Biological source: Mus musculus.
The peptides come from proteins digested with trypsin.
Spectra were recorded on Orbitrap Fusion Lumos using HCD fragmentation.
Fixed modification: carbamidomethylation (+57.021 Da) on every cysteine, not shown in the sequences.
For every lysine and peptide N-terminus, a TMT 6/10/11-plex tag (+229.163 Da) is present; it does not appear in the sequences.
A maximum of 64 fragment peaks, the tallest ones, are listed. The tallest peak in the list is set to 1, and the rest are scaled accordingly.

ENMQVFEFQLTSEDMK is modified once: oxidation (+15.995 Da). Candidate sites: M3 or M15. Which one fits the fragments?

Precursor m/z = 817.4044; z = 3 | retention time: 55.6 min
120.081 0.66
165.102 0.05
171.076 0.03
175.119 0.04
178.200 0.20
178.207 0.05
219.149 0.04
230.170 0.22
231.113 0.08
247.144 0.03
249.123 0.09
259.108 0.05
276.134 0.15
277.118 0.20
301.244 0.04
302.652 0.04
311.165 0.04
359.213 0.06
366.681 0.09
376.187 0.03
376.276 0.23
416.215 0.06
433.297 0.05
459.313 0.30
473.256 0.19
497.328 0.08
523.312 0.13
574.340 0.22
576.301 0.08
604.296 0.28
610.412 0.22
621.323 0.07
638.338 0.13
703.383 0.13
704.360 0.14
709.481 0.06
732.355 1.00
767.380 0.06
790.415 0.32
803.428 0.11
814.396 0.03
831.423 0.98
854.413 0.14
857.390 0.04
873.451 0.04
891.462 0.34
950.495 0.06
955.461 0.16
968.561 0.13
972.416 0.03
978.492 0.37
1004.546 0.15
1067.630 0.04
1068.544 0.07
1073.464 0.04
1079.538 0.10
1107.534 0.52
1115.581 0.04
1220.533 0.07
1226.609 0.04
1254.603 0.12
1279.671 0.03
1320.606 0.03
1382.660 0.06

site: M15 | peptide: ENMQVFEFQLTSEDM(ox)K. On the basis of b4 at 732.355, b5 at 831.423 and b7 at 1107.534, the site that fits is M15, not M3.

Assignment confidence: firm
Assignments:
- y1, 376.276
- y2, 523.312
- y3, 638.338
- y4, 767.380
- y5, 854.413
- y6, 955.461
- y7, 1068.544
- b1, 359.213
- b2, 473.256
- b3, 604.296
- b4, 732.355
- b5, 831.423
- b6, 978.492
- b7, 1107.534
- b8, 1254.603
- b9, 1382.660
- y2-64, 459.313
- y3-64, 574.340
- y4-64, 703.383
- y5-64, 790.415
- y6-64, 891.462
- y7-64, 1004.546
- y9-64, 1279.671
- b5-17, 814.396
- a3, 576.301
- a4, 704.360
- a5, 803.428
- a6, 950.495
- a7, 1079.538
- a8, 1226.609
- internal-VF-28, 219.149
- internal-VF, 247.144
- internal-FE-28, 249.123
- internal-FE-18, 259.108
- internal-FQ, 276.134
- internal-FE, 277.118
- internal-VFE, 376.187
- imm. F, 120.081
- tag ion, 230.170